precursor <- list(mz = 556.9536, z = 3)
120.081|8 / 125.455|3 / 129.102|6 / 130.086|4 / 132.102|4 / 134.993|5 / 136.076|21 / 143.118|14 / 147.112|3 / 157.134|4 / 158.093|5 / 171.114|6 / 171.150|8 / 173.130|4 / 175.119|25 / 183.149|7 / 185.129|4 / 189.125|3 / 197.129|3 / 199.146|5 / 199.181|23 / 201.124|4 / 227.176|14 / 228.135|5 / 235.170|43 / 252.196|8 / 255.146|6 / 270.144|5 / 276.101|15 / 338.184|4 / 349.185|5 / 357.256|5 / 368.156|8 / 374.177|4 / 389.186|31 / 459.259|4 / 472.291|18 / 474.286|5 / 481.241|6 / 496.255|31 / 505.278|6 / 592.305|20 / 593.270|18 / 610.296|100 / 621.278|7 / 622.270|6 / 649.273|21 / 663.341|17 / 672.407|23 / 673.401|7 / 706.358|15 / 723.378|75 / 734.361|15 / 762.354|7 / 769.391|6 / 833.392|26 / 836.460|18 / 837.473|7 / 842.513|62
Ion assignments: y5 = 610.296; y6 = 723.378; y4 = 496.255; b3 = 389.186; b7 = 833.392; y1 = 175.119; int. IL-CO = 199.181; imm(Y) = 136.076; b5 = 649.273; y5-NH3 = 593.270; y7 = 836.460; b2 = 276.101; y6-NH3 = 706.358; a6 = 734.361; int. IL = 227.176; b6 = 762.354; a5 = 621.278; b7-CH4SO = 769.391; y1-NH3 = 158.093; int. LN = 228.135; int. LA-CO = 157.134; y2 = 338.184; int. LME = 374.177; int. LA = 185.129
Possible peptides:
1) M(+15.99)QLMELAILNGTYR (0.99)
Modifications: oxidation on M1 | Theoretical neutral mass: 1667.8375 Da | Error: +0.9 ppm | Bonds covered: 10 of 13 | Protein: KH domain-containing RNA-binding protein QKI (QKI, Q96PU8) | Taxon: Homo sapiens

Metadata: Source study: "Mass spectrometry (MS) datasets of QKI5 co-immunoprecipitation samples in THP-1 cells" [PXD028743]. Source species: Homo sapiens. Sample details: strain: THP-1; material: nuclear lysate; treatment: anti-QKI5 immunoprecipitation. The digesting enzyme was trypsin. MS2 spectra: HCD, acquired on Q Exactive.